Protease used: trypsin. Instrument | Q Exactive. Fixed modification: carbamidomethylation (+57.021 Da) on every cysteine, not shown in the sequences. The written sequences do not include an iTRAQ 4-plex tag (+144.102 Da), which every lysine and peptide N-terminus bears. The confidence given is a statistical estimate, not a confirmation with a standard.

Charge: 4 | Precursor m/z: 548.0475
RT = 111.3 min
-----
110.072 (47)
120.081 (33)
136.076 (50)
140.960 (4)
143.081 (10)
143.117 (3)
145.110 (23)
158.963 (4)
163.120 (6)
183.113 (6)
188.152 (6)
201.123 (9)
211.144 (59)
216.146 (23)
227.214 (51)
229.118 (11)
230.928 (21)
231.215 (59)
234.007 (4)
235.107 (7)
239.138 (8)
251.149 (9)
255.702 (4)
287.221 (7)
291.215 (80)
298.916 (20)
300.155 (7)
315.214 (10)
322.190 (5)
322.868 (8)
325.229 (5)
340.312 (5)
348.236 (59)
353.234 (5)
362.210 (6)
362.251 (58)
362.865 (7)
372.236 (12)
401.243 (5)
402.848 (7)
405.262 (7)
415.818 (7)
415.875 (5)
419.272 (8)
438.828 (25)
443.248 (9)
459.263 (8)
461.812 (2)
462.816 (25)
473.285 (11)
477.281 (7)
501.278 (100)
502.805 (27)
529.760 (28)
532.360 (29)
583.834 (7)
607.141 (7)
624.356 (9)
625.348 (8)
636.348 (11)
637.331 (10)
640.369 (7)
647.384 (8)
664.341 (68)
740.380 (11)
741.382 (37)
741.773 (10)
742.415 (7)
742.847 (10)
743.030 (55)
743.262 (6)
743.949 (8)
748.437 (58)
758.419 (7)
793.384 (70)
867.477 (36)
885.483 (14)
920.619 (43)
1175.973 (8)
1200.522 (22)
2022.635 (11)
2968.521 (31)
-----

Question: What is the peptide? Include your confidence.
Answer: AVGEYEVEVALHTDAVAK
Estimated confidence: 0.99

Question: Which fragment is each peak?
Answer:
mz,ion
110.072,imm(H)
136.076,imm(Y)
145.110,tag ion
188.152,a1
201.123,int EV-CO
216.146,b1
229.118,int EV
251.149,int LH
287.221,a2
291.215,y1
300.155,int EVA
315.214,b2
322.190,int ALH
362.251,y2
372.236,b3
443.248,y7++
473.285,a4
501.278,b4
532.360,y4
636.348,a5
647.384,y5
664.341,b5
748.437,y6
793.384,b6
867.477,y7-H2O
885.483,y7

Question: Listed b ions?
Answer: b1, b2, b3, b4, b5 and b6.

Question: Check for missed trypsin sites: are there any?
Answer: None.